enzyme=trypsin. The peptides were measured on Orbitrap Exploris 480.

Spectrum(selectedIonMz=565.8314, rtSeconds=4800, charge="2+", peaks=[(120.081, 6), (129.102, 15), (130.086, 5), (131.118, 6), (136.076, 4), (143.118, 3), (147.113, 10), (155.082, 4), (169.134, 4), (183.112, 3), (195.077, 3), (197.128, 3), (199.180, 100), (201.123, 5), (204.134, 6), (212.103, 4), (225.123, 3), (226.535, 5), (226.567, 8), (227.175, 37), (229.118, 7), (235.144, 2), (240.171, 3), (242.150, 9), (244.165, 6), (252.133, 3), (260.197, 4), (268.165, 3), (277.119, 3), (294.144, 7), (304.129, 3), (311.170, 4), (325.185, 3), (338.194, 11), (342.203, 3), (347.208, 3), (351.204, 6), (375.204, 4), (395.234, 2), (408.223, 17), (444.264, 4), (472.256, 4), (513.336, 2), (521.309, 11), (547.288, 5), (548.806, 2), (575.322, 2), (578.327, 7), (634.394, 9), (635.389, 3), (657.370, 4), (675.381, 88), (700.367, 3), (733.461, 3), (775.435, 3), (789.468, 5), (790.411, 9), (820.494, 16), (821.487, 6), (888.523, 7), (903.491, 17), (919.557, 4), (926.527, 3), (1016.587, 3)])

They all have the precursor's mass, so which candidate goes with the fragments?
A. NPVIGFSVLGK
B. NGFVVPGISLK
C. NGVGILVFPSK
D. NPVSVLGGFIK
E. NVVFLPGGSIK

D; NPVSVLGGFIK.

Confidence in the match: near certain, 98%
Interpreted peaks: 120.081 (imm F) | 129.102 (y1-H2O) | 130.086 (y1-NH3) | 147.113 (y1) | 195.077 (b2-NH3) | 212.103 (b2) | 260.197 (y2) | 294.144 (b3-NH3) | 311.170 (b3) | 521.309 (y5) | 634.394 (y6) | 733.461 (y7) | 820.494 (y8) | 919.557 (y9)
Likely interfering peptide: LILDPGIGFGK [z=2] - 204.134 (y2) | 227.175 (b2) | 351.204 (y3) | 408.223 (y4) | 578.327 (y6) | 675.381 (y7) | 790.411 (y8) | 903.491 (y9)